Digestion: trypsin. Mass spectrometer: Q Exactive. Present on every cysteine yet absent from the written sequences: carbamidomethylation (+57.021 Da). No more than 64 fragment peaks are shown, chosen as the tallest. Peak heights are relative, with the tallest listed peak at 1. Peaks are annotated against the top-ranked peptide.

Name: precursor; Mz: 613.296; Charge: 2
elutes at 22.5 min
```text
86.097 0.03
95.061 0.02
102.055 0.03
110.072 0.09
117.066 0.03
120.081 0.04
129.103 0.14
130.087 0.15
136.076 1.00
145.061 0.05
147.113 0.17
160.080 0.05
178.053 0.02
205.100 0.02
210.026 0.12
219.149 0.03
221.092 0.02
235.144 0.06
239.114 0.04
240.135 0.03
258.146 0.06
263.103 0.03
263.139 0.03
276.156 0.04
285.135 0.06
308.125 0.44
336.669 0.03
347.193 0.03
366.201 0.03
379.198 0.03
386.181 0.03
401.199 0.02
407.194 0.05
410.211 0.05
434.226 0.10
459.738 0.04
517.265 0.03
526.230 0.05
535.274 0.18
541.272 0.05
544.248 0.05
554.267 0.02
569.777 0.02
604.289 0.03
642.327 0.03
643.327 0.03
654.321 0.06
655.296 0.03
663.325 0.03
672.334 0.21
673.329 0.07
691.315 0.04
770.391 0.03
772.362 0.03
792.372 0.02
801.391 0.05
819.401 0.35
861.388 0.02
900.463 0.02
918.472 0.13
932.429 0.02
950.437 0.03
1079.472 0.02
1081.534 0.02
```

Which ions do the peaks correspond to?
  147.113 y1 +K
  276.156 y2 +E
  347.193 y3 +A
  434.226 y4 +S
  535.274 y5 +T
  672.334 y6 +H
  336.669 y6^2
  819.401 y7 +F
  918.472 y8 +V
  459.738 y8^2
  1081.534 y9 +Y
  541.272 y9^2
  569.777 y10^2 +G
  145.061 b2 +SG
  308.125 b3 +Y
  407.194 b4 +V
  554.267 b5 +F
  691.315 b6 +H
  792.372 b7 +T
  950.437 b9 +SA
  1079.472 b10 +E
  129.103 y1-18
  130.087 y1-17
  258.146 y2-18
  517.265 y5-18
  654.321 y6-18
  801.391 y7-18
  401.199 y7-18^2
  900.463 y8-18
  861.388 b8-18
  932.429 b9-18
  117.066 a2
  379.198 a4
  663.325 a6
  604.289 precursor-18^2
  221.092 int GY
  235.144 int YV-28
  239.114 int HT
  263.139 int YV
  285.135 int FH
  386.181 int FHT
  410.211 int YVF
  102.055 imm. E
  110.072 imm. H
  120.081 imm. F
  136.076 imm. Y

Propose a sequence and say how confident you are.
SGYVFHTSAEK
Confidence: secure, 99%

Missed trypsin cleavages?
Missed sites: 0.

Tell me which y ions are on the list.
y1, y2, y3, y4, y5, y6, y7, y8, y9 and y10.